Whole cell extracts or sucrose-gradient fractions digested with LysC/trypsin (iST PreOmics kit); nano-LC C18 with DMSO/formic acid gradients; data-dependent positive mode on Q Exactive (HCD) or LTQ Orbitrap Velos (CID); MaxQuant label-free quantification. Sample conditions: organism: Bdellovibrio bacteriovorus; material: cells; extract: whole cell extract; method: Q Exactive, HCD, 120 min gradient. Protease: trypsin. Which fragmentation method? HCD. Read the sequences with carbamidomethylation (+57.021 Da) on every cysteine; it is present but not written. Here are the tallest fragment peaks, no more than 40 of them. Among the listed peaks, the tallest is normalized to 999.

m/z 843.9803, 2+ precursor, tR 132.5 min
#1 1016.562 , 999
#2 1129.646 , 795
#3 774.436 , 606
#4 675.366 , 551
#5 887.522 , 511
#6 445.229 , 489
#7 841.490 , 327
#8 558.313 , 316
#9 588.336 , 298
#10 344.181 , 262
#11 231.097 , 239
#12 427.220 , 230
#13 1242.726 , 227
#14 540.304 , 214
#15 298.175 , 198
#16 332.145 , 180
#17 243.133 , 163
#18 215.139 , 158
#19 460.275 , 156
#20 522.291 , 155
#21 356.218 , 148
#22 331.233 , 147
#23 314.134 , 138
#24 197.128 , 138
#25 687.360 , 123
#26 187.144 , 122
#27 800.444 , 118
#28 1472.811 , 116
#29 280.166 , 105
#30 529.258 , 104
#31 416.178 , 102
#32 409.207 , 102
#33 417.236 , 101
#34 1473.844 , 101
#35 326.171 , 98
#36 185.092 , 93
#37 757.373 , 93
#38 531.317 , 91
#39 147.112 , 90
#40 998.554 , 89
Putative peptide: ITTELIEIVSGAEALK
Confidence: 0.98
Modified residues: none; Elemental formula: C75H131N17O26; Monoisotopic mass: 1685.9451 Da; Mass error: +0.6 ppm; Intensity explained: 86%; Cleavages seen: 12 of 15
Assigned peaks: 147.112 is y1, 187.144 is a2, 197.128 is b2-H2O, 215.139 is b2, 231.097 is internal-TE, 243.133 is internal-EL, 298.175 is b3-H2O, 314.134 is internal-TTE-H2O, 326.171 is internal-TEL-H2O, 331.233 is y3, 332.145 is internal-TTE, 344.181 is internal-TEL, 356.218 is internal-ELI, 417.236 is a4, 427.220 is b4-H2O, 445.229 is b4, 460.275 is y4, 531.317 is y5, 540.304 is b5-H2O, 558.313 is b5, 588.336 is y6, 675.366 is y7, 774.436 is y8, 800.444 is b7, 887.522 is y9, 998.554 is y10-H2O, 1016.562 is y10, 1129.646 is y11, 1242.726 is y12, 1472.811 is y14